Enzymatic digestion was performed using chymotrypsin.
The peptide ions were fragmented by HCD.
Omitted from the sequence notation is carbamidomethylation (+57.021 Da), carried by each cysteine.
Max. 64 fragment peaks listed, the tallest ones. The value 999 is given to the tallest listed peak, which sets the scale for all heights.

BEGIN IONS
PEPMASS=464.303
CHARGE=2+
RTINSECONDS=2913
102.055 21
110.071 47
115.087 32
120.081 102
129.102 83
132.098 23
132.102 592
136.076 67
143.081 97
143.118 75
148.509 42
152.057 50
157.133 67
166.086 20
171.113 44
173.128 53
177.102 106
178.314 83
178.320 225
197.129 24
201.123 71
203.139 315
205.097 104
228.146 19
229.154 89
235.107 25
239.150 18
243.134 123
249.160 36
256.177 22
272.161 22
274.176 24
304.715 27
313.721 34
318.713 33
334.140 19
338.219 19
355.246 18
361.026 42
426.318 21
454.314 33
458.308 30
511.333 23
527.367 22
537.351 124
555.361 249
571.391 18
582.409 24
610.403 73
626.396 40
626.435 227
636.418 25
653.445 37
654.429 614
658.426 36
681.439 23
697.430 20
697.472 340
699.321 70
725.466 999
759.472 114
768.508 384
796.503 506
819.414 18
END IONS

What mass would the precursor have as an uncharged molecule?
Neutral mass: 926.591 Da; formula: (m/z − 1.00728) × 2.

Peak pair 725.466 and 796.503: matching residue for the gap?
The residue matching the gap of 71.037 is alanine (A), residue mass 71.037.

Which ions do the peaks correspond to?
y1+ +L 132.102 | y2+ +A 203.139 | y3+ +A 274.176 | b2+ +VR 256.177 | b3+ +V 355.246 | b4+ +V 454.314 | b5+ +T 555.361 | b6+ +V 654.429 | b7+ +A 725.466 | b8+ +A 796.503 | b2-NH3+ 239.150 | b3-NH3+ 338.219 | b5-H2O+ 537.351 | b6-H2O+ 636.418 | b6-H2O++ 318.713 | a4+ 426.318 | a5+ 527.367 | a6+ 626.435 | a7+ 697.472 | a8+ 768.508 | int(AA-CO) 115.087 | int(AA) 143.081 | int(VA-CO) 143.118 | int(VA) 171.113 | int(VT-CO) 173.128 | int(VT) 201.123 | int(TVA) 272.161

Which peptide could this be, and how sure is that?
VRVVTVAAL, high

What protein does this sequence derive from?
IgGFc-binding protein (FCGBP, Q9Y6R7), residues 1732 to 1740.

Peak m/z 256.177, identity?
The ion at m/z 256.177 is b2+, corresponding to the first 2 residues (VR), charge 1+.